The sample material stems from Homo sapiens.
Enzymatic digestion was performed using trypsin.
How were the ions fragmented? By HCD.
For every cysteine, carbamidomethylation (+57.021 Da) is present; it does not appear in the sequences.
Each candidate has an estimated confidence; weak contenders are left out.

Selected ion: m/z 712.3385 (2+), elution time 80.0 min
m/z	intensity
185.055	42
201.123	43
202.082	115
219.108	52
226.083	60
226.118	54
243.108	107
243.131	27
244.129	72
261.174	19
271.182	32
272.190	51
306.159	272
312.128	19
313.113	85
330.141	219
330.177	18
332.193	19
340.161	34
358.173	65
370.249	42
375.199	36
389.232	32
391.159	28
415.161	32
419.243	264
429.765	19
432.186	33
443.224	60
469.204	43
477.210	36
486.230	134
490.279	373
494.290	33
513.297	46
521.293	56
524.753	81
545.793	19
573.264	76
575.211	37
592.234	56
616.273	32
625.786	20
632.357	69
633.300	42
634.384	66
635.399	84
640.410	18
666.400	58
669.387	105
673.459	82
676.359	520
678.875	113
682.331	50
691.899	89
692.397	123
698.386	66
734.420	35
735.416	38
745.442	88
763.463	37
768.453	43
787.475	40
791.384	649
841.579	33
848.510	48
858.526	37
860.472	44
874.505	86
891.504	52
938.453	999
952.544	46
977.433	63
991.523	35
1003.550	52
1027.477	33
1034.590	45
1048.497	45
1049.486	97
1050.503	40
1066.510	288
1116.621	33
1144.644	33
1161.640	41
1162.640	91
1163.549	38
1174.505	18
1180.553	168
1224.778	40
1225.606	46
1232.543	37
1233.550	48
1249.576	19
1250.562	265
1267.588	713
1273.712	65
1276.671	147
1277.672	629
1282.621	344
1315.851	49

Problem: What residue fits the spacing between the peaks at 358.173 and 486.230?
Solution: The peaks are 128.057 apart, matching glutamine (Q) with residue mass 128.059.

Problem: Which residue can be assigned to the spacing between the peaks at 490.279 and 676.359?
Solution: The two peaks differ by 186.080; this matches tryptophan (W), residue mass 186.079.

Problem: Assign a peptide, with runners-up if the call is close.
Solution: [Carbamyl]-ISNQFDWALMR
Posterior probability: 99%

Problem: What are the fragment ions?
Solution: 202.082 [internal SN]; 226.118 [b2-H2O]; 243.108 [internal NQ]; 244.129 [b2]; 306.159 [y2]; 312.128 [internal SNQ-H2O]; 330.141 [internal SNQ]; 330.177 [a3]; 340.161 [b3-H2O]; 358.173 [b3]; 391.159 [internal QFD]; 419.243 [y3]; 469.204 [b4-NH3]; 477.210 [internal SNQF]; 486.230 [b4]; 490.279 [y4]; 524.753 [y8-H2O²⁺]; 616.273 [b5-NH3]; 625.786 [y10-NH3²⁺]; 633.300 [b5]; 676.359 [y5]; 791.384 [y6]; 938.453 [y7]; 1048.497 [y8-H2O]; 1049.486 [y8-NH3]; 1066.510 [y8]; 1180.553 [y9]; 1232.543 [b10-NH3]; 1233.550 [b10-NH3+i]; 1249.576 [b10]; 1250.562 [y10-NH3]; 1267.588 [y10]